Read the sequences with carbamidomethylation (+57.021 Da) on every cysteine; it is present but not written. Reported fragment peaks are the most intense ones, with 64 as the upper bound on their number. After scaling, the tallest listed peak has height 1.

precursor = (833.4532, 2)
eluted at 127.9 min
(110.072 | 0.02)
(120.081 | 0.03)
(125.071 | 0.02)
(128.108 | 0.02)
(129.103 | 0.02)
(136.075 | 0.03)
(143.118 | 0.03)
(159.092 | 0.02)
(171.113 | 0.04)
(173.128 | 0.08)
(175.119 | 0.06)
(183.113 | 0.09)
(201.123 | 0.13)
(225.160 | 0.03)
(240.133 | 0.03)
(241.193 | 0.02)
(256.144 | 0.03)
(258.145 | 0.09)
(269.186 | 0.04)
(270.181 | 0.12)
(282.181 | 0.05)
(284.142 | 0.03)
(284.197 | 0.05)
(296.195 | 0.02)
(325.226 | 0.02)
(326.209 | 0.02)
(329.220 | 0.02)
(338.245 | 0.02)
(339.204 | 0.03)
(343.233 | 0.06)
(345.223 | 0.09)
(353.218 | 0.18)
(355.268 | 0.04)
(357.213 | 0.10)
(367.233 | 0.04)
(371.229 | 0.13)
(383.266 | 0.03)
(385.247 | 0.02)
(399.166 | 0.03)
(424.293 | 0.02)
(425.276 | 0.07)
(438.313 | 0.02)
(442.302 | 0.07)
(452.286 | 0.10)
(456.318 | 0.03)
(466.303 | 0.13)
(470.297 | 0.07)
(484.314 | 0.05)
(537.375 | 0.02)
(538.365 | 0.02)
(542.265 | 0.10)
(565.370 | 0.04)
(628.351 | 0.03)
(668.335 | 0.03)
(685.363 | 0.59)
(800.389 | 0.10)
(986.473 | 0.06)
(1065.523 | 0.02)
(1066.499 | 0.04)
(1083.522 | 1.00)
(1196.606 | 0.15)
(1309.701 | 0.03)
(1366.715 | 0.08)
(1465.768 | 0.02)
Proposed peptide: VTVGLLPWDGPGEGLR (secure)
Modifications: none | Molecular formula: C76H120N20O22 | Precursor error: +1.9 ppm | Intensity explained: 78% | Bonds covered: 10 of 15 | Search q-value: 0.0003 | Protein: Inter-alpha-trypsin inhibitor heavy chain 4 (ITIH4, A0A8C0M760) | Order not fixed by the main ion series: V1-T2, G10-E13, G14-L15
Assignments: 143.118 (int(GL-CO)), 159.092 (imm. W), 171.113 (int(GL)), 173.128 (a2), 175.119 (y1), 183.113 (b2-H2O), 201.123 (b2), 240.133 (int(TVG-H2O)), 256.144 (int(PW-CO)), 258.145 (int(TVG)), 270.181 (int(VGL)), 282.181 (b3-H2O), 284.142 (int(PW)), 284.197 (int(GLL)), 329.220 (a4), 339.204 (b4-H2O), 345.223 (y3), 357.213 (b4), 371.229 (int(TVGL)), 383.266 (int(VGLL)), 399.166 (int(PWD)), 442.302 (a5), 452.286 (b5-H2O), 470.297 (b5), 542.265 (y10 2+), 565.370 (b6-H2O), 668.335 (y7-NH3), 685.363 (y7), 800.389 (y8), 986.473 (y9), 1066.499 (y10-NH3), 1083.522 (y10), 1196.606 (y11), 1309.701 (y12), 1366.715 (y13), 1465.768 (y14)

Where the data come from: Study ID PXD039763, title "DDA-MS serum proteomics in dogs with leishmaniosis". The sample originates from Canis lupus familiaris. Recorded for this sample: material: serum; extract: SCX elution 100 mM NH4HCO3. The digesting enzyme was trypsin. Analysis was carried out on Q Exactive.